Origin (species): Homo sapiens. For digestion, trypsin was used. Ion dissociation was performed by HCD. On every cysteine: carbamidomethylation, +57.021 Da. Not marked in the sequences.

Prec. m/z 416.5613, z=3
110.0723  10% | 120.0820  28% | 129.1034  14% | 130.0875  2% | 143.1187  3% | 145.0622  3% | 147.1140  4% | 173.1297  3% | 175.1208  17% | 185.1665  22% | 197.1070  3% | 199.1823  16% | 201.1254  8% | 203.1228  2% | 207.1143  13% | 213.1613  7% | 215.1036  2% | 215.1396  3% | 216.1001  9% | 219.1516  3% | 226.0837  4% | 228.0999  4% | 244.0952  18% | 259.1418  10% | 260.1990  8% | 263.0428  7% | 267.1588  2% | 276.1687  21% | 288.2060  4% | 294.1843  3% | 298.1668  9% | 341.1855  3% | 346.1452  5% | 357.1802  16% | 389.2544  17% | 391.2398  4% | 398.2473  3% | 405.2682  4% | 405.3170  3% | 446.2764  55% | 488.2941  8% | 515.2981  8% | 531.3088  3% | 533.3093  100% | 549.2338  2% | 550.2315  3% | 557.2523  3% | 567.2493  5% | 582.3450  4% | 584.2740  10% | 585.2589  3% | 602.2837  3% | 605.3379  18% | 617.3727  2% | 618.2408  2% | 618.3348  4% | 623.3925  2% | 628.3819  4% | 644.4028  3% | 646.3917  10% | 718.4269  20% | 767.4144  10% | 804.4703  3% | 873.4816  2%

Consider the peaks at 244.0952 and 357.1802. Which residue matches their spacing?
The distance between the peaks is 113.0850, which fits the residue mass of leucine or isoleucine (L/I), 113.0841.

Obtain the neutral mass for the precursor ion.
(m/z − 1.00728) × 3 = 1246.662 Da.

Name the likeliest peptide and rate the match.
NELSGTLSGLTR
Certainty: 99%

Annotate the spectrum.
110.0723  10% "n/a" | 120.0820  28% "n/a" | 129.1034  14% "n/a" | 130.0875  2% "n/a" | 143.1187  3% "n/a" | 145.0622  3% "internal-SG" | 147.1140  4% "n/a" | 173.1297  3% "internal-LS-CO" | 175.1208  17% "y1" | 185.1665  22% "n/a" | 197.1070  3% "n/a" | 199.1823  16% "n/a" | 201.1254  8% "internal-LS" | 203.1228  2% "n/a" | 207.1143  13% "n/a" | 213.1613  7% "n/a" | 215.1036  2% "n/a" | 215.1396  3% "internal-TL" | 216.1001  9% "a2" | 219.1516  3% "n/a" | 226.0837  4% "b2-H2O" | 228.0999  4% "n/a" | 244.0952  18% "b2" | 259.1418  10% "y2-NH3" | 260.1990  8% "n/a" | 263.0428  7% "n/a" | 267.1588  2% "y5^2+" | 276.1687  21% "y2" | 288.2060  4% "n/a" | 294.1843  3% "n/a" | 298.1668  9% "n/a" | 341.1855  3% "n/a" | 346.1452  5% "n/a" | 357.1802  16% "b3" | 389.2544  17% "y3" | 391.2398  4% "n/a" | 398.2473  3% "n/a" | 405.2682  4% "n/a" | 405.3170  3% "n/a" | 446.2764  55% "y4" | 488.2941  8% "n/a" | 515.2981  8% "y5-H2O" | 531.3088  3% "n/a" | 533.3093  100% "y5" | 549.2338  2% "n/a" | 550.2315  3% "n/a" | 557.2523  3% "n/a" | 567.2493  5% "n/a" | 582.3450  4% "n/a" | 584.2740  10% "b6-H2O" | 585.2589  3% "b6-NH3" | 602.2837  3% "b6" | 605.3379  18% "n/a" | 617.3727  2% "n/a" | 618.2408  2% "n/a" | 618.3348  4% "n/a" | 623.3925  2% "n/a" | 628.3819  4% "y6-H2O" | 644.4028  3% "n/a" | 646.3917  10% "y6" | 718.4269  20% "n/a" | 767.4144  10% "n/a" | 804.4703  3% "y8" | 873.4816  2% "y9-H2O"

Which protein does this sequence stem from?
Threonine--tRNA ligase 2, cytoplasmic (TARS3, A2RTX5), residues 522 to 533.